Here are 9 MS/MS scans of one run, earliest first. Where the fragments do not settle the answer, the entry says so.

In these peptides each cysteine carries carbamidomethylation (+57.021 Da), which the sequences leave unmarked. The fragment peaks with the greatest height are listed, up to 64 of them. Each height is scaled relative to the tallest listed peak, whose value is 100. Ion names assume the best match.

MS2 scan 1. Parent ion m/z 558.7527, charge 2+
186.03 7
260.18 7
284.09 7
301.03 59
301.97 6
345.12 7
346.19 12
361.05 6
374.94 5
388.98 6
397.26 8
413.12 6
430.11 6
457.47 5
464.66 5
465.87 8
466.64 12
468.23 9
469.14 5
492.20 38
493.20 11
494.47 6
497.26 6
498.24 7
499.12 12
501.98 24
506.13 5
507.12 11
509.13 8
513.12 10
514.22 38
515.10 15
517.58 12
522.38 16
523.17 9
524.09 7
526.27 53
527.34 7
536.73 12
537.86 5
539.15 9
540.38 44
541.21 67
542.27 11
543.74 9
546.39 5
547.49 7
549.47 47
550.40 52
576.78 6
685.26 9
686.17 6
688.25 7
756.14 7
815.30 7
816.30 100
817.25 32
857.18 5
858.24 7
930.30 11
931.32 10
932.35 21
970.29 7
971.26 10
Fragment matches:
y2: 260.18
b2: 301.03
y3: 361.05
b4: 513.12
precursor-18(2+): 549.47
b6: 756.14
y7: 816.30
y7 isotope: 817.25
b7: 857.18
b8: 970.29
Shortlist:
1) M(ox)H(ox)PDQDTLK - 0.90
Mods: oxidation on M1 and oxidation on H2
Organism: Escherichia coli
Observed mass: 1115.491 Da
Residues whose order the peaks leave open: M1-H2, P3-D4, Q5-D6

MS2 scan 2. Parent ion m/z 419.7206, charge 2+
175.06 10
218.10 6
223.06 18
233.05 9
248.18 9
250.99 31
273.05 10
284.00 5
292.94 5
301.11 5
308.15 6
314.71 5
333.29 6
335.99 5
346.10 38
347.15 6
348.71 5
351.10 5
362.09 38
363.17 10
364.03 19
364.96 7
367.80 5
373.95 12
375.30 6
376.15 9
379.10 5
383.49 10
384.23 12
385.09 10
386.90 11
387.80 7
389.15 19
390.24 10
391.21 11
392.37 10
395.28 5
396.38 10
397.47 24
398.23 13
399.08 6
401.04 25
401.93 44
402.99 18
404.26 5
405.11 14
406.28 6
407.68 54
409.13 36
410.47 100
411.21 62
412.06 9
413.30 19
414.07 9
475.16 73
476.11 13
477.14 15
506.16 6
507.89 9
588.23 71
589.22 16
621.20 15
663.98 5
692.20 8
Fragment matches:
a2: 223.06
b2-18: 233.05
y2: 248.18
b2: 250.99
a3: 335.99
b3-18: 346.10
y3: 362.09
y3 isotope: 363.17
b3: 364.03
b3 isotope: 364.96
precursor-18(2+): 410.47
y4: 475.16
y4 isotope: 476.11
b4: 477.14
y5: 588.23
y5 isotope: 589.22
b6: 692.20
Shortlist:
1) M(diox)SLINTK - 0.90
Mods: dioxidation on M1
Organism: Escherichia coli
Observed mass: 837.427 Da
Residues whose order the peaks leave open: M1-S2

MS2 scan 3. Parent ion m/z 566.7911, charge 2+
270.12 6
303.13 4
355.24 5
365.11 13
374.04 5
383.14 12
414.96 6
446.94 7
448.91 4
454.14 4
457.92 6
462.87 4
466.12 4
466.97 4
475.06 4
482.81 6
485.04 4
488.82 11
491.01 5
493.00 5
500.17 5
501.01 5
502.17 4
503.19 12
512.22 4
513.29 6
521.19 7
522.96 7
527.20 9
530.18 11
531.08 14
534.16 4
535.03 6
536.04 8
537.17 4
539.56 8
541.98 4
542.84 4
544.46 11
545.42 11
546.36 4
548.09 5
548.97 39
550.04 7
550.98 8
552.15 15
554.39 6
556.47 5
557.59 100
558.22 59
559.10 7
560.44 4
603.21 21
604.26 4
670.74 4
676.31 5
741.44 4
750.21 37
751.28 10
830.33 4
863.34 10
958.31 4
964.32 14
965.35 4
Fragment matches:
b3: 270.12
y2: 303.13
b4-18: 365.11
y3: 374.04
b4: 383.14
b5-18: 512.22
b5: 530.18
precursor-18(2+): 557.59
y5: 603.21
y5 isotope: 604.26
y6: 750.21
y6 isotope: 751.28
b8: 830.33
y7: 863.34
b9: 958.31
y8: 964.32
y8 isotope: 965.35
Shortlist:
1) (+26)-AATLFNDAQR - 0.75
Observed mass: 1131.568 Da

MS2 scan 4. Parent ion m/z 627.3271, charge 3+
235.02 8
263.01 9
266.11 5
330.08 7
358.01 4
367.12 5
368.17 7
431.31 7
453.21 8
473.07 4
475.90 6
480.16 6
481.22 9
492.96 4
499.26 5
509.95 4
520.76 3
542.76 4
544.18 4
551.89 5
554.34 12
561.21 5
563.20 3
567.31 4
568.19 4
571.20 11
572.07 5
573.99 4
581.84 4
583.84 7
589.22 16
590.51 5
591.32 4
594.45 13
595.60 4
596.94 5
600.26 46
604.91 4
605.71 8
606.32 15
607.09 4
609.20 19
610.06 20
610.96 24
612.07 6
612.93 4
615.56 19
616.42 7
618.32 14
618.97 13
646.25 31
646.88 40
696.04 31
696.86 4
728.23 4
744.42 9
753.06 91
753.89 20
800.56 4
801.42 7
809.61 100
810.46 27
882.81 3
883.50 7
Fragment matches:
a2: 235.02
b2: 263.01
y4: 480.16
y10(2+): 554.34
b5-18 or b11-18(2+): 571.20
b5: 589.22
y11(2+): 610.96
y12(2+): 646.25
y13(2+): 696.04
y14(2+): 753.06
y15(2+): 809.61
Shortlist:
1) N(deam)M(ox)INVALNNGTLQHPVK - 0.90
2) NM(ox)IN(deam)VALNNGTLQHPVK - 0.05
Mods: deamidation on N1 and oxidation on M2
Organism: Escherichia coli
Observed mass: 1878.959 Da
Residues whose order the peaks leave open: N1-M2, N8-Q13, H14-K17

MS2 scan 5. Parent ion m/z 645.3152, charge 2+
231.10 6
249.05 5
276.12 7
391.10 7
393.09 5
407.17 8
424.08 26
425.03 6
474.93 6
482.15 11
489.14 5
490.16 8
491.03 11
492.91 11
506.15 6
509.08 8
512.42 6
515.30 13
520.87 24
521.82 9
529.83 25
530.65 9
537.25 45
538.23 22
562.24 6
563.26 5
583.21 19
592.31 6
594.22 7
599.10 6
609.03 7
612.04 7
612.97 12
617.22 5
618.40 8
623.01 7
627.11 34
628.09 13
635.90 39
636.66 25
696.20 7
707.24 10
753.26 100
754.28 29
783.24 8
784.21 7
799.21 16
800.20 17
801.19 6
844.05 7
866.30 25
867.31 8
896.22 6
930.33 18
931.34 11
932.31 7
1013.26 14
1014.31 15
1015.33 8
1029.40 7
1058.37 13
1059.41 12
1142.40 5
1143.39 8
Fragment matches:
y3-18: 407.17
b3: 424.08
y4: 482.15
a4: 509.08
y9(2+): 515.30
b4: 537.25
b4 isotope: 538.23
y5: 583.21
b5: 594.22
precursor-18(2+): 635.90
b6: 707.24
y7: 753.26
y7 isotope: 754.28
y8: 866.30
y8 isotope: 867.31
y9: 1029.40
Shortlist:
1) M(ox)P(ox)YIGLTGSYR - 0.90
Mods: oxidation on M1 and oxidation on P2
Organism: Escherichia coli
Observed mass: 1288.616 Da
Residues whose order the peaks leave open: M1-P2, G8-R11

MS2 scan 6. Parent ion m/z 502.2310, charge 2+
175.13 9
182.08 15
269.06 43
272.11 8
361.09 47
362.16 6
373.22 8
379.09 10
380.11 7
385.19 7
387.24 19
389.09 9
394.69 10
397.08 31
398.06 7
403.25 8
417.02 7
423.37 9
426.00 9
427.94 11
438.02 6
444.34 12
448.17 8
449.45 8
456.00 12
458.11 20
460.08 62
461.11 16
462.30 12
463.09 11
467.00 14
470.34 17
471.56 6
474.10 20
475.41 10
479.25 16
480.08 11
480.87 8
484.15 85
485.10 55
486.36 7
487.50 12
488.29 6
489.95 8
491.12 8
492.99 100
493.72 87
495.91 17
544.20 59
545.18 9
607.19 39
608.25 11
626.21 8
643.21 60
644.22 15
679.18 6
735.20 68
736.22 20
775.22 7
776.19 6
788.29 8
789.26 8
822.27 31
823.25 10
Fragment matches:
y1: 182.08
y2: 269.06
b4: 361.09
b4 isotope: 362.16
y3-18: 379.09
y3: 397.08
y3 isotope: 398.06
b5: 460.08
b5 isotope: 461.11
precursor-18(2+): 492.99
y4: 544.20
y4 isotope: 545.18
b6: 607.19
b6 isotope: 608.25
y5-17: 626.21
y5: 643.21
y5 isotope: 644.22
b7: 735.20
b7 isotope: 736.22
b8: 822.27
b8 isotope: 823.25
Shortlist:
1) GVGM(ox)VFQSY - 0.99
Mods: oxidation on M4
Organism: Escherichia coli
Observed mass: 1002.447 Da
Residues whose order the peaks leave open: G1-M4

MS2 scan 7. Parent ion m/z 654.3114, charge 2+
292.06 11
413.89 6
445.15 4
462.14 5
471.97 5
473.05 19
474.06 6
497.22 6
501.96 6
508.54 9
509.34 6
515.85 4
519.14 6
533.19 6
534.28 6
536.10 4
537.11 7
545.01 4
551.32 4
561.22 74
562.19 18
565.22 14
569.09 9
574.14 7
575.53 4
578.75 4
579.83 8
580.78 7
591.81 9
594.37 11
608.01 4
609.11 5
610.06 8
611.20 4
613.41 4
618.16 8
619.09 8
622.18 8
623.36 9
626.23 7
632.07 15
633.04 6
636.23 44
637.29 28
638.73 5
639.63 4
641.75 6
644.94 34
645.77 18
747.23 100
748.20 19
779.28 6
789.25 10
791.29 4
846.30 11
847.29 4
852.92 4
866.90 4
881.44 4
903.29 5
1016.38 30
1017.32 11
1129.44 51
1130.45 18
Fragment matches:
y2: 292.06
y5: 519.14
a5: 533.19
b5: 561.22
b5 isotope: 562.19
b11(2+): 565.22
precursor-18(2+): 644.94
y7: 747.23
y7 isotope: 748.20
b7: 789.25
y8 or b8: 846.30
b9: 903.29
b10: 1016.38
b10 isotope: 1017.32
b11: 1129.44
b11 isotope: 1130.45
Shortlist:
1) KDAM(ox)VPMGGLLC - 0.99
Mods: oxidation on M4
Organism: Escherichia coli
Observed mass: 1306.608 Da
Residues whose order the peaks leave open: K1-V5, P6-M7

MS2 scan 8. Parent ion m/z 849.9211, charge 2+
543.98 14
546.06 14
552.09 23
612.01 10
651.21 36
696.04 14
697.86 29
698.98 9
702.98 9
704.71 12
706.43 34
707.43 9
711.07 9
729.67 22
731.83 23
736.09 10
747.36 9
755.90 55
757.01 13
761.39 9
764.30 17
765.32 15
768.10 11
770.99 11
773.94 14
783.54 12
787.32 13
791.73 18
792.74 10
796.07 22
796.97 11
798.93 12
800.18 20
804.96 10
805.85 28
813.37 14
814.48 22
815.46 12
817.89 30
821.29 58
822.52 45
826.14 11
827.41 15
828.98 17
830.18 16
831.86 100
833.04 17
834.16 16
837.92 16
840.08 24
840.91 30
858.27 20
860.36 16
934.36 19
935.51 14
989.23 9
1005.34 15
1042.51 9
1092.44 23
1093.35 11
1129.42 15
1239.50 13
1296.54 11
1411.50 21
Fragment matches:
y4: 552.09
y5: 651.21
y13(2+): 706.43
y14(2+): 755.90
y6: 764.30
y7: 821.29
precursor-18(2+): 840.91
b9-18: 860.36
y8: 934.36
y8 isotope: 935.51
y9: 1005.34
y10: 1092.44
y10 isotope: 1093.35
b12-18: 1129.42
y11: 1239.50
y12: 1296.54
y13: 1411.50
Shortlist:
1) TSVN(deam)GFSALGLVEM(ox)TR - 0.98
Mods: deamidation on N4 and oxidation on M14
Organism: Escherichia coli
Observed mass: 1697.828 Da
Residues whose order the peaks leave open: T1-S2, E13-R16

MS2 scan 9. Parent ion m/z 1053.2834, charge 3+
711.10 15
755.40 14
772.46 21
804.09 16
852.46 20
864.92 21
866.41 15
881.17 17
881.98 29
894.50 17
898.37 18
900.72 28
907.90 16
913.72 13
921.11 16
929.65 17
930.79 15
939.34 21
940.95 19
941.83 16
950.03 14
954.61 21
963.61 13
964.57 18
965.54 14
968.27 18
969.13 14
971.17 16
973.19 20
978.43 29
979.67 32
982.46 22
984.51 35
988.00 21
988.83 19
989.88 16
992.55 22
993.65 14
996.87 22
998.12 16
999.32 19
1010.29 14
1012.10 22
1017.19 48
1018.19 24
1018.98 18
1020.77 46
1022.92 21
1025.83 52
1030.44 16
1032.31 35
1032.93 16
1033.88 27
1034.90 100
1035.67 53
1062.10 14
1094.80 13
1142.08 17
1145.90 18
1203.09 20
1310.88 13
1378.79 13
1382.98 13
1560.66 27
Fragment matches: none
Shortlist: none found
Observed mass: 3156.828 Da

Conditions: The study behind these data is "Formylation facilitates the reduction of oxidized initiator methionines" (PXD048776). The specimen is from Escherichia coli. Recorded for this sample: method: C18 nanoLC, Orbitrap Fusion Lumos, positive mode, DDA CID. The proteins underwent trypsin digestion. Ions fragmented via CID. Fragment m/z values are accurate only to about 0.5.